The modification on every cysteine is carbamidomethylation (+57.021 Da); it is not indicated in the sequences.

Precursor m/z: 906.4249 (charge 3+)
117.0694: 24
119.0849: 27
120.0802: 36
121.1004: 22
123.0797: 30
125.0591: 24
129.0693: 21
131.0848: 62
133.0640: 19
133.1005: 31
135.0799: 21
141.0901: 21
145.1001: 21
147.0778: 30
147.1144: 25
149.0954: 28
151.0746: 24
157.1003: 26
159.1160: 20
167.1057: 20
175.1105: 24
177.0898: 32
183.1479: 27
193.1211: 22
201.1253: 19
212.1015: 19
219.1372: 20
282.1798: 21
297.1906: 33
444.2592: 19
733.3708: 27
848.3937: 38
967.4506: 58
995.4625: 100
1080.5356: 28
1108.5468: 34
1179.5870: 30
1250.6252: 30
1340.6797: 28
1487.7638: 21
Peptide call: SSSFSDTLEESSPIAAIFDTENLEK (confidence 0.90)
Chemical formula: C117H181N27O47; Precursor error: -2.7 ppm; Explained intensity: 32%; Cleavages seen: 7 of 24; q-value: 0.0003; Protein match: Desmoplakin (DSP, P15924); Location: 2606-2630; Residues whose order the peaks leave open: S1-I14, T20-E24
Fragment assignments:
117.0694: 24 = unassigned
119.0849: 27 = unassigned
120.0802: 36 = imm. F
121.1004: 22 = unassigned
123.0797: 30 = unassigned
125.0591: 24 = unassigned
129.0693: 21 = unassigned
131.0848: 62 = unassigned
133.0640: 19 = unassigned
133.1005: 31 = unassigned
135.0799: 21 = unassigned
141.0901: 21 = unassigned
145.1001: 21 = unassigned
147.0778: 30 = a_2
147.1144: 25 = y_1
149.0954: 28 = unassigned
151.0746: 24 = unassigned
157.1003: 26 = unassigned
159.1160: 20 = unassigned
167.1057: 20 = unassigned
175.1105: 24 = unassigned
177.0898: 32 = unassigned
183.1479: 27 = unassigned
193.1211: 22 = unassigned
201.1253: 19 = unassigned
212.1015: 19 = unassigned
219.1372: 20 = unassigned
282.1798: 21 = internal PIA
297.1906: 33 = unassigned
444.2592: 19 = unassigned
733.3708: 27 = y_6
848.3937: 38 = y_7
967.4506: 58 = unassigned
995.4625: 100 = y_8
1080.5356: 28 = unassigned
1108.5468: 34 = y_9
1179.5870: 30 = y_10
1250.6252: 30 = y_11
1340.6797: 28 = unassigned
1487.7638: 21 = unassigned

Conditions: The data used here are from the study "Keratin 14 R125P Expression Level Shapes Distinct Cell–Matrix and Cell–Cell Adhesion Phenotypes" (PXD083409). The material is from Homo sapiens. Cells grown 72 h, crosslinked with DTBP, lysed in RIPA, cell bodies washed off, adhesion complexes scraped, acetone-precipitated, in-gel trypsin digested; nanoLC-MS/MS (UltiMate 3000, Q Exactive HF, 60 min gradient), Mascot/Scaffold spectral counting. Sample conditions: material: integrin adhesion complexes from keratinocytes; time: 72 h culture; extract: DTBP-crosslinked integrin adhesion complex isolation, in-gel trypsin digestion. Digestion was done with trypsin. Acquisition instrument: Q Exactive HF.